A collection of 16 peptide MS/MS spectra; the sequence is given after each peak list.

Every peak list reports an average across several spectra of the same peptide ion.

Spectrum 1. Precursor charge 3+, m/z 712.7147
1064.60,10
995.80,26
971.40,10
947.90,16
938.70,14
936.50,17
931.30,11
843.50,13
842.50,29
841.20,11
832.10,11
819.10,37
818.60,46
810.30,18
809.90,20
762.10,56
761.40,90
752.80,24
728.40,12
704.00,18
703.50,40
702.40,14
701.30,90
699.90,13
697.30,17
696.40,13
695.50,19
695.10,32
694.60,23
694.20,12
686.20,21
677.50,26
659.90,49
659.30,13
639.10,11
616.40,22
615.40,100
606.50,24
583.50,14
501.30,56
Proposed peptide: IENVKPVGVQTENINPQEK (99%)
Bonds covered: 10 of 18
Labelled peaks: 501.30 [y_4]; 583.50 [b_11^2]; 615.40 [y_5]; 616.40 [y_5 iso1]; 639.10 [b_12-H2O^2]; 728.40 [y_6 or y_13^2]; 761.40 [b_14^2]; 818.60 [b_15^2]; 841.20 [y_15^2]; 842.50 [y_7]; 843.50 [y_7 iso1]; 931.30 [b_17^2]; 936.50 [b_9]; 947.90 [y_17^2]; 971.40 [y_8]; 995.80 [b_18^2]; 1064.60 [b_10]

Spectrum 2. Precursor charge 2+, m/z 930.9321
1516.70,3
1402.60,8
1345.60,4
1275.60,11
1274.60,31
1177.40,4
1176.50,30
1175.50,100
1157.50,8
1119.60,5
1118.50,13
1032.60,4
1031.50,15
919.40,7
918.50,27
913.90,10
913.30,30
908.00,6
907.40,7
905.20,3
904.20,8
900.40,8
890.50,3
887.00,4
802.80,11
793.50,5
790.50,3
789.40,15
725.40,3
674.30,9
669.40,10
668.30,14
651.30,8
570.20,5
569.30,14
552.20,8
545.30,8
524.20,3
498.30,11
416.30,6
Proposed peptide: EQSNGAVGSIEDEELQR (99%)
Bonds covered: 13 of 16
Labelled peaks: 416.30 [y_3]; 498.30 [b_5-H2O]; 545.30 [y_4]; 569.30 [b_6-H2O]; 668.30 [b_7-H2O]; 674.30 [y_5]; 725.40 [b_8-H2O]; 789.40 [y_6]; 790.50 [y_6 iso1]; 793.50 [y_15-H2O^2]; 802.80 [y_15^2]; 900.40 [y_7-H2O]; 918.50 [y_7]; 919.40 [y_7 iso1]; 1031.50 [y_8]; 1032.60 [y_8 iso1]; 1118.50 [y_9]; 1119.60 [y_9 iso1]; 1157.50 [y_10-H2O]; 1175.50 [y_10]; 1176.50 [y_10 iso1]; 1274.60 [y_11]; 1275.60 [y_11 iso1]; 1345.60 [y_12]; 1402.60 [y_13]; 1516.70 [y_14]

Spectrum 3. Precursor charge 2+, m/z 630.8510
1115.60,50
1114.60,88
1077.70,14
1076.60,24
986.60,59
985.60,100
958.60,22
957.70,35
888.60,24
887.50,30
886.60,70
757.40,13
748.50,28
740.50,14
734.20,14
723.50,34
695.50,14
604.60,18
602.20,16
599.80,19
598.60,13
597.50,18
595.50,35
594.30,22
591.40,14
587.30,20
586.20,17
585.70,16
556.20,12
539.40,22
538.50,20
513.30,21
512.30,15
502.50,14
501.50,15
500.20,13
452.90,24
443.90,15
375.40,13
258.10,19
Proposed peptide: ALGDRPLYVEK (99%)
Bonds covered: 8 of 10
Labelled peaks: 375.40 [y_3]; 443.90 [b_8^2 or y_7-H2O^2]; 452.90 [y_7^2]; 501.50 [y_8-H2O^2]; 513.30 [b_5]; 595.50 [y_10^2]; 695.50 [a_7]; 723.50 [b_7]; 748.50 [y_6]; 886.60 [b_8]; 887.50 [b_8 iso1]; 985.60 [b_9]; 986.60 [b_9 iso1]; 1076.60 [y_9]; 1077.70 [y_9 iso1]; 1114.60 [b_10]; 1115.60 [b_10 iso1]

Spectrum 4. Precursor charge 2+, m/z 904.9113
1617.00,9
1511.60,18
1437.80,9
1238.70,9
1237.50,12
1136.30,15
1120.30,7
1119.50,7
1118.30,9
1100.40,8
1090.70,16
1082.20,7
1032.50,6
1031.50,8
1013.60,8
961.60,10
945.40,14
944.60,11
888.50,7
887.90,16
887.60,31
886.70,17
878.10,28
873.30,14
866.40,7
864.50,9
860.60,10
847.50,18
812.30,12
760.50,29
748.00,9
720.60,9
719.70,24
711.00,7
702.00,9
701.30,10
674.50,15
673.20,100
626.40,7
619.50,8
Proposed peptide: ELESLM[+15.9949]ENSSPC[+57.0215]QLR (99%)
Bonds covered: 7 of 14
Labelled peaks: 619.50 [y_10^2]; 673.20 [y_5]; 701.30 [b_6-H2O]; 719.70 [y_12^2 or b_6]; 760.50 [y_6]; 847.50 [y_7]; 944.60 [b_8-H2O or y_8-NH3]; 945.40 [b_8-NH3]; 961.60 [y_8]; 1031.50 [b_9-H2O]; 1090.70 [y_9]; 1237.50 [y_10]; 1238.70 [y_10 iso1]; 1437.80 [y_12]

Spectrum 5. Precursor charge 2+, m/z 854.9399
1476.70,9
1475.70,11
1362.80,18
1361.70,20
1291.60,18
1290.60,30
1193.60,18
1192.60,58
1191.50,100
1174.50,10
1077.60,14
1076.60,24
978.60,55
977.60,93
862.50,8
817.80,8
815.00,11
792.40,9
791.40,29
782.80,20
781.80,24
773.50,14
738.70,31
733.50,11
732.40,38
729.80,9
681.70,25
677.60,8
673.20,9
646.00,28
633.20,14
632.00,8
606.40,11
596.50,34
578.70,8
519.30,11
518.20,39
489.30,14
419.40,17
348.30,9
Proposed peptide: HRLAQANADVDVANSK (99%)
Bonds covered: 10 of 15
Labelled peaks: 348.30 [y_3]; 419.40 [y_4]; 489.30 [b_9^2]; 518.20 [y_5]; 519.30 [y_5 iso1]; 596.50 [b_11^2]; 606.40 [b_5]; 633.20 [y_6]; 646.00 [b_12^2]; 677.60 [b_6]; 732.40 [y_7]; 733.50 [y_7 iso1]; 738.70 [b_14^2]; 773.50 [b_7-H2O]; 791.40 [b_7]; 792.40 [b_7 iso1]; 862.50 [b_8]; 977.60 [b_9]; 978.60 [b_9 iso1]; 1076.60 [b_10]; 1077.60 [b_10 iso1]; 1174.50 [b_11-NH3]; 1191.50 [b_11]; 1192.60 [b_11 iso1]; 1290.60 [b_12]; 1291.60 [b_12 iso1]; 1361.70 [b_13]; 1362.80 [b_13 iso1]; 1475.70 [b_14]; 1476.70 [b_14 iso1]

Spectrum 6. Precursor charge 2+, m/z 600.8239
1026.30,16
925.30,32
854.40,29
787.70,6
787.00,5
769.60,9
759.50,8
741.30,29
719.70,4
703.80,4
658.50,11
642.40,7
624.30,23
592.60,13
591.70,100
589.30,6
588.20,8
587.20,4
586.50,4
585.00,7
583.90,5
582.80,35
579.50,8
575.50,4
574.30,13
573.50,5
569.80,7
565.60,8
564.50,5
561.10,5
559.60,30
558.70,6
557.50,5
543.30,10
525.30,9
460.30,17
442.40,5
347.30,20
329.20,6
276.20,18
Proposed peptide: C[+39.9949]GQLTVVIATR (99%)
Bonds covered: 6 of 10
Labelled peaks: 276.20 [y_2]; 347.30 [y_3]; 460.30 [y_4]; 525.30 [b_5-H2O]; 543.30 [b_5]; 559.60 [y_5]; 591.70 [precursor-H2O^2]; 624.30 [b_6-H2O]; 642.40 [b_6]; 658.50 [y_6]; 741.30 [b_7]; 759.50 [y_7]; 854.40 [b_8]; 925.30 [b_9]

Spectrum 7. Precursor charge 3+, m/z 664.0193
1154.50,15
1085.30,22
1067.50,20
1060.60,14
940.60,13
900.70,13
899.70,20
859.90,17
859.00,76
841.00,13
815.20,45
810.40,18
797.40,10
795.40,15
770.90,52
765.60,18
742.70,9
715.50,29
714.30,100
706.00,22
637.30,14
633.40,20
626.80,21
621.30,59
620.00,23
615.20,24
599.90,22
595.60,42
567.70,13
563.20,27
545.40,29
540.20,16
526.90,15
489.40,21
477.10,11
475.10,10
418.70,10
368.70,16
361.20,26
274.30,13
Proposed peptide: GAFSSIPIFFSALYQSVR (90%)
Bonds covered: 8 of 17
Labelled peaks: 274.30 [y_2]; 361.20 [y_3]; 418.70 [y_7^2]; 489.40 [y_4]; 526.90 [y_9-H2O^2]; 545.40 [b_6-H2O]; 563.20 [b_6]; 714.30 [y_12^2]; 765.60 [y_6]; 770.90 [y_13^2]; 859.00 [b_16^2]; 899.70 [b_17-H2O^2]; 1067.50 [b_10]; 1154.50 [b_11]

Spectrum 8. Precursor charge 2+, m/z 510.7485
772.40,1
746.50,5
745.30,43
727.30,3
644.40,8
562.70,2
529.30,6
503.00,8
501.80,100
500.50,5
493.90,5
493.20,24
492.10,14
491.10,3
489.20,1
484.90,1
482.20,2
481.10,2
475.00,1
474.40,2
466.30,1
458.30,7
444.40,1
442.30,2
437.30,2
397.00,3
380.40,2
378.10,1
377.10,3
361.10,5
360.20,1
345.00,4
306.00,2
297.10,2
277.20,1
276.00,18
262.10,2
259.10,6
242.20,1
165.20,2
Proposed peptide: FQTDAPWR (99%)
Bonds covered: 6 of 7
Labelled peaks: 259.10 [b_2-NH3]; 276.00 [b_2]; 361.10 [y_2]; 377.10 [b_3]; 437.30 [y_7^2]; 458.30 [y_3]; 492.10 [b_4]; 501.80 [precursor-H2O^2]; 529.30 [y_4]; 644.40 [y_5]; 727.30 [y_6-H2O]; 745.30 [y_6]

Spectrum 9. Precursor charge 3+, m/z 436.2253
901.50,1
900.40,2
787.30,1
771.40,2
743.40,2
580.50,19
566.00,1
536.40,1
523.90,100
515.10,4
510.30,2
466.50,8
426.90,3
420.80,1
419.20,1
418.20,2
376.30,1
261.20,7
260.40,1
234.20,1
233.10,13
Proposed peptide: FLDC[+57.0215]NFHIIK (99%)
Bonds covered: 3 of 9
Labelled peaks: 233.10 [a_2]; 261.20 [b_2]; 466.50 [y_7^2]; 523.90 [y_8^2]; 580.50 [y_9^2]

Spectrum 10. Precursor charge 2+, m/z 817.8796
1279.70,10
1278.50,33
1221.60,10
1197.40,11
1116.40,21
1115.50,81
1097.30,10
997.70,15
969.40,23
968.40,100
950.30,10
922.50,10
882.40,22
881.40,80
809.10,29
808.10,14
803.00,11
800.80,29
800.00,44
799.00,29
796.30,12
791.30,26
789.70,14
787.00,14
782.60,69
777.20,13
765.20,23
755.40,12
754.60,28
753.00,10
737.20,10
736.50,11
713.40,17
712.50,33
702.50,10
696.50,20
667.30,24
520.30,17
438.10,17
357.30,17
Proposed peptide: DQLYFSPAFQGSM[+15.9949]K (99%)
Bonds covered: 7 of 13
Labelled peaks: 357.30 [b_3]; 438.10 [y_4]; 520.30 [b_4]; 667.30 [b_5]; 696.50 [y_12^2]; 736.50 [b_6-H2O]; 737.20 [b_6-NH3]; 809.10 [precursor-H2O^2]; 881.40 [y_8]; 882.40 [y_8 iso1]; 922.50 [b_8]; 968.40 [y_9]; 969.40 [y_9 iso1]; 1115.50 [y_10]; 1116.40 [y_10 iso1]; 1197.40 [b_10]; 1278.50 [y_11]; 1279.70 [y_11 iso1]

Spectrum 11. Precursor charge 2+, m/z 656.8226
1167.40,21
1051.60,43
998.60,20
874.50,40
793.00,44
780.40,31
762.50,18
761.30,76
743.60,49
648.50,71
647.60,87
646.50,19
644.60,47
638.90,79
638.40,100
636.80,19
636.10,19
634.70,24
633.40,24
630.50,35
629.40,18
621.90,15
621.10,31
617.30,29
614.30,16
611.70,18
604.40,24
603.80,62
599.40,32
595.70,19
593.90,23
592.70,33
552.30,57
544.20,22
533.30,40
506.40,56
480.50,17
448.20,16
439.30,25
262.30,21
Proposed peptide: DSVHIIDGVDDK (99%)
Bonds covered: 6 of 11
Labelled peaks: 262.30 [y_2]; 439.30 [b_4]; 506.40 [y_9^2]; 533.30 [y_5]; 552.30 [b_5]; 599.40 [y_11^2]; 647.60 [precursor-H2O^2]; 761.30 [y_7]; 780.40 [b_7]; 874.50 [y_8]; 1051.60 [b_10]

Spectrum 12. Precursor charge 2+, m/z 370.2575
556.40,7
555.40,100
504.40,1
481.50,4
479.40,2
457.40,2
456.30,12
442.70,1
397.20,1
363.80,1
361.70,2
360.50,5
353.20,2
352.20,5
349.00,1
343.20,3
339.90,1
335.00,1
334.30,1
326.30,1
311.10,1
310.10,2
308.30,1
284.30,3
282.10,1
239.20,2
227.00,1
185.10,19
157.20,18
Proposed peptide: AIVIPVK (95%)
Bonds covered: 3 of 6
Labelled peaks: 157.20 [a_2]; 185.10 [b_2]; 284.30 [b_3]; 343.20 [y_3]; 456.30 [y_4]; 457.40 [y_4 iso1]; 555.40 [y_5]; 556.40 [y_5 iso1]

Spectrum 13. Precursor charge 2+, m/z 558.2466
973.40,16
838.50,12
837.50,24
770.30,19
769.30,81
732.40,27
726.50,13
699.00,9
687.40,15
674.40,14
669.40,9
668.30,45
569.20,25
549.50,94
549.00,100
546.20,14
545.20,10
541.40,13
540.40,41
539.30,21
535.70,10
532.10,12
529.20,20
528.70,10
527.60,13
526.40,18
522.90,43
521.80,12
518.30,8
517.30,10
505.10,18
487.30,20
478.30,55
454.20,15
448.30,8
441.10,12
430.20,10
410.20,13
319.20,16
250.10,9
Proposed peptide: AAGFTVDC[+57.0215]M[+15.9949]K (99%)
Bonds covered: 6 of 9
Labelled peaks: 319.20 [a_4]; 430.20 [b_5-H2O]; 448.30 [b_5]; 454.20 [y_3]; 478.30 [y_8-H2O^2]; 487.30 [y_8^2]; 522.90 [y_9^2]; 529.20 [b_6-H2O]; 549.00 [precursor-H2O^2]; 569.20 [y_4]; 668.30 [y_5]; 669.40 [y_5 iso1]; 769.30 [y_6]; 770.30 [y_6 iso1]; 973.40 [y_8]

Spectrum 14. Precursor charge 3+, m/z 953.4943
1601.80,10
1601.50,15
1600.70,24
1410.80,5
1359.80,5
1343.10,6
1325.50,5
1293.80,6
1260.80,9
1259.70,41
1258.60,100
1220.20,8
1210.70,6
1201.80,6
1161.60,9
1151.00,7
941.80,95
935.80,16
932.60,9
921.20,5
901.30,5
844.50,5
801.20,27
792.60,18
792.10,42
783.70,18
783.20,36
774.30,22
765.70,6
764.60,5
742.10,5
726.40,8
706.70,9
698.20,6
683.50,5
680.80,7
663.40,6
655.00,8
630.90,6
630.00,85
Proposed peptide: GPISHYAPSNSTLSSTPPSTLQLTFVR (90%)
Bonds covered: 7 of 26
Labelled peaks: 630.00 [y_11^2]; 663.40 [b_13^2]; 706.70 [b_14^2]; 726.40 [b_7]; 792.10 [b_16-H2O^2]; 801.20 [b_16^2]; 932.60 [b_19-H2O^2]; 941.80 [b_19^2]; 1161.60 [y_10]; 1210.70 [b_24-H2O^2]; 1258.60 [y_11]; 1259.70 [y_11 iso1]; 1325.50 [b_13]; 1359.80 [y_12]; 1600.70 [b_16]; 1601.50 [b_16 iso1]

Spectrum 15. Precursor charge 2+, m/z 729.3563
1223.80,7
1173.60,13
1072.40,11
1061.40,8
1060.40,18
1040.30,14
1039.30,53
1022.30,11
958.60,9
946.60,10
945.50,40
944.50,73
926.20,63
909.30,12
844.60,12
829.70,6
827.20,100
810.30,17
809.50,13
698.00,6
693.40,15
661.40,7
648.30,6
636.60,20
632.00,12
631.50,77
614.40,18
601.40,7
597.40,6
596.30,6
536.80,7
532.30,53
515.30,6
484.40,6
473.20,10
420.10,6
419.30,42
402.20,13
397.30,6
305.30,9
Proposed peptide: C[+39.9949]IENNNVVINSAK (99%)
Bonds covered: 8 of 12
Labelled peaks: 305.30 [y_3]; 402.20 [y_4-NH3]; 419.30 [y_4]; 420.10 [y_4 iso1]; 515.30 [y_5-NH3]; 532.30 [y_5]; 536.80 [y_10^2]; 596.30 [b_5-H2O]; 601.40 [y_11^2]; 614.40 [b_5 or y_6-NH3]; 631.50 [y_6]; 809.50 [b_7-H2O]; 810.30 [b_7-NH3]; 827.20 [b_7]; 844.60 [y_8]; 909.30 [b_8-NH3]; 926.20 [b_8]; 958.60 [y_9]; 1039.30 [b_9]; 1040.30 [b_9 iso1]; 1072.40 [y_10]

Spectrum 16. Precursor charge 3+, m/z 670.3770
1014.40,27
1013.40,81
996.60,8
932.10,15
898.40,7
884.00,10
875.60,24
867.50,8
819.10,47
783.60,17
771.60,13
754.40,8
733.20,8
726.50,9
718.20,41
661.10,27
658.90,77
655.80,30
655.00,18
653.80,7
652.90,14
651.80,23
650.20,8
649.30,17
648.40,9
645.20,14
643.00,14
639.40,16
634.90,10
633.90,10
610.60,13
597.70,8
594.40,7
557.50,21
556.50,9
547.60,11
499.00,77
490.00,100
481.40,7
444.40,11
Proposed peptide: APISIEDATDPQTILAILK (90%)
Bonds covered: 9 of 18
Labelled peaks: 444.40 [y_4]; 490.00 [y_9-H2O^2]; 499.00 [y_9^2]; 556.50 [y_10^2]; 557.50 [y_5]; 594.40 [b_6-NH3]; 718.20 [b_14-H2O^2]; 726.50 [b_7]; 771.60 [y_7]; 783.60 [b_15^2]; 819.10 [b_16^2]; 875.60 [b_17^2]; 898.40 [b_9]; 932.10 [b_18^2]; 996.60 [y_9]; 1013.40 [b_10]; 1014.40 [b_10 iso1]

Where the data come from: Material from Schizosaccharomyces pombe was analysed. Which fragmentation method? CID. Fragment m/z values are accurate only to about 0.5.